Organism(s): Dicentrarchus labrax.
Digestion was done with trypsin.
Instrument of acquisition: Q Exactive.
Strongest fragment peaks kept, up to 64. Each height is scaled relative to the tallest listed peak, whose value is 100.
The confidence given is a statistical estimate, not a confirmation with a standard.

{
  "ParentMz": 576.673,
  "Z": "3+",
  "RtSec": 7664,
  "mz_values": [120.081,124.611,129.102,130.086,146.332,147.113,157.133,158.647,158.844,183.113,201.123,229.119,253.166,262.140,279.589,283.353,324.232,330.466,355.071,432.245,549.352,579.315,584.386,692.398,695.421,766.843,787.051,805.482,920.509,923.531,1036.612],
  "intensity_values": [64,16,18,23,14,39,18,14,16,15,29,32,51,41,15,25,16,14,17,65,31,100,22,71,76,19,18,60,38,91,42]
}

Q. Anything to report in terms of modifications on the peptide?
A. No, none to report.

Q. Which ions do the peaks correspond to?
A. 120.081: Imm-F | 129.102: y1-H2O | 130.086: y1-NH3 | 147.113: y1 | 183.113: internal VT-H2O | 201.123: internal VT | 229.119: internal LD | 253.166: b2-NH3 | 262.140: y2 | 432.245: y4 | 549.352: b5-H2O | 579.315: y5 | 692.398: y6 | 695.421: b6 | 805.482: y7 | 920.509: y8 | 923.531: b8 | 1036.612: b9

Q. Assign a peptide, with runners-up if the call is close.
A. LRPVTQLDLLFGLDK, probability 99%

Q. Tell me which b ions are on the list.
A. b6, b8 and b9.

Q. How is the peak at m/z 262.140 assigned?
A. m/z 262.140 is y2: the last 2 residues (DK), charge 1+.

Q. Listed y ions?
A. y1, y2, y4, y5, y6, y7 and y8.